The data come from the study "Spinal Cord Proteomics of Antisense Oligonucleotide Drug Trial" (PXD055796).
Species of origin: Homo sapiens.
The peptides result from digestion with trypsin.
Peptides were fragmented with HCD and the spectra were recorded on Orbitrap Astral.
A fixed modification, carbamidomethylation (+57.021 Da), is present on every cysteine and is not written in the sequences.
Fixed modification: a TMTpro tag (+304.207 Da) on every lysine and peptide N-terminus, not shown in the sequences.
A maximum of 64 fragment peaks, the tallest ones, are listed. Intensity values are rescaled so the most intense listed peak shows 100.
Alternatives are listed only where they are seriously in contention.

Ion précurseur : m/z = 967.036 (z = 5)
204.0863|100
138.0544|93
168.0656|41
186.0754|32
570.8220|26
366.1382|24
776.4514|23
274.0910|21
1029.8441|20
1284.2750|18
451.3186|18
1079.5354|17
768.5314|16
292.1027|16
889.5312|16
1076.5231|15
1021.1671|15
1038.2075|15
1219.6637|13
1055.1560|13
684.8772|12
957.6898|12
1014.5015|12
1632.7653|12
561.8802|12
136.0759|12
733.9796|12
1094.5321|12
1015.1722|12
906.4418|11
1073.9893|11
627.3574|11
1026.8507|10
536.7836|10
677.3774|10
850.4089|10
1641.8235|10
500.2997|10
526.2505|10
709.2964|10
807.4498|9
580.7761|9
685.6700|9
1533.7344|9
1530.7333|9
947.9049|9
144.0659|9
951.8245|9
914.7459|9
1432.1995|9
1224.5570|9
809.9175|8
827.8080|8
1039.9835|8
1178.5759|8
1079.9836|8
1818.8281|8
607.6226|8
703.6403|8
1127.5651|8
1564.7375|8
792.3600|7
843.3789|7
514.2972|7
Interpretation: DGSIVIHNLDYSDN[Glycan:HexNAc4Hex4NeuAc1]GTFTCDVK selected as M+1 (90%)
PTMs: an N-glycan of composition HexNAc4Hex4NeuAc1 on N14 | Intensity explained: 53% | Bonds covered: 9 of 21 | Protein's organism: Homo sapiens | Observed mass: 4830.144 Da (M+1 peak) | Order taken from the database: D1-I4, H7-N8, Y11-S12, D13-T18, C19-V21
Marked peaks:
- y1 +K, 451.32
- b4, 677.38
- b5 +V, 776.45
- b6 +I, 889.53
- b8++ +HN, 570.82
- b9++ +L, 627.36
- b10++ +D, 684.88
- b12++ +YS, 809.92
- b18++, 1127.57
- y4-H2O, 807.45
- y11-NH3, 1530.73
- ox HexNAc fragment, 138.05
- ox HexNAc fragment, 144.07
- ox HexNAc-2H2O, 168.07
- ox HexNAc-H2O, 186.08
- ox HexNAc, 204.09
- ox NeuAc-H2O, 274.09
- ox NeuAc, 292.10
- ox HexHexNAc, 366.14
- Y0+++, 1026.85
- Y1+++, 1094.53
- imm. Y, 136.08